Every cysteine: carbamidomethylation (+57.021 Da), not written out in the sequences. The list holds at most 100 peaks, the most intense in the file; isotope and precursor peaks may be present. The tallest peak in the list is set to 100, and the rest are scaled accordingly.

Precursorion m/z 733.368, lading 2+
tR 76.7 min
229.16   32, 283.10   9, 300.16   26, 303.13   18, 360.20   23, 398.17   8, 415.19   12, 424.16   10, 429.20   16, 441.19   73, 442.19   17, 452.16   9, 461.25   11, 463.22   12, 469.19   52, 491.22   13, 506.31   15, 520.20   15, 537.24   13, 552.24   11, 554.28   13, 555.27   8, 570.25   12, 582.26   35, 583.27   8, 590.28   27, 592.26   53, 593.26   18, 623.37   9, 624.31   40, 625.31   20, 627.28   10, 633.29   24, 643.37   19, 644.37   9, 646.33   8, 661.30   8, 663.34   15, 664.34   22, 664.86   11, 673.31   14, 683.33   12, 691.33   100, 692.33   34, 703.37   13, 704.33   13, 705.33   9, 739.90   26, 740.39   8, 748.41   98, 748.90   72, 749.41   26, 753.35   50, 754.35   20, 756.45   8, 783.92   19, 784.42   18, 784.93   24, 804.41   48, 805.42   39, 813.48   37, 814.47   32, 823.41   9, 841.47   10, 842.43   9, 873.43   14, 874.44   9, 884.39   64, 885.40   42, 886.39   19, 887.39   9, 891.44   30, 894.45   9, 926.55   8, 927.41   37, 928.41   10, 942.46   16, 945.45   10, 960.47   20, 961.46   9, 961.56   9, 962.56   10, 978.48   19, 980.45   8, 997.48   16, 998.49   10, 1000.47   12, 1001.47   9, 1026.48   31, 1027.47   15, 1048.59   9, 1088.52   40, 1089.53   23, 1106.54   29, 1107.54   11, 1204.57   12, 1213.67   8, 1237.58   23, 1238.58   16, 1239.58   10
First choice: TPTEYVLSSQMPL
Match confidence: high, 99%
Molecular formula: C65H104N14O22S
Monoisotopic mass: 1464.7170 Da
Bond coverage: 9 of 12
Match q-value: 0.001
Measured neutral mass: 1464.721 Da
Residues whose order the peaks leave open: T1-T3, P12-L13
Annotation: 229.16 [y2], 360.20 [y3], 300.16 [b3], 429.20 [b4], 592.26 [b5], 691.33 [b6], 804.41 [b7], 891.44 [b8], 978.48 [b9], 1106.54 [b10], 1237.58 [b11], 673.31 [b6-H2O], 873.43 [b8-H2O], 960.47 [b9-H2O], 1088.52 [b10-H2O], 303.13 [internal SSQ], 491.22 [internal PTEY], 590.28 [internal PTEYV], 703.37 [internal PTEYVL], 593.26 [b5 isotope], 692.33 [b6 isotope], 805.42 [b7 isotope], 874.44 [b8-H2O isotope], 1089.53 [b10-H2O isotope], 1107.54 [b10 isotope], 1238.58 [b11 isotope], 1239.58 [b11 2nd isotope]

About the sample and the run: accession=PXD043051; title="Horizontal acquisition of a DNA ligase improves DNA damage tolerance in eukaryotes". This sample is of Adineta vaga origin. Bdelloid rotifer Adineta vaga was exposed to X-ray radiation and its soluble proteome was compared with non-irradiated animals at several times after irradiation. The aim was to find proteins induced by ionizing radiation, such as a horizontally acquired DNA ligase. Conditions of this sample: material: whole animal soluble protein extract. Proteins were subjected to digestion with trypsin. Analysis was carried out on timsTOF Pro.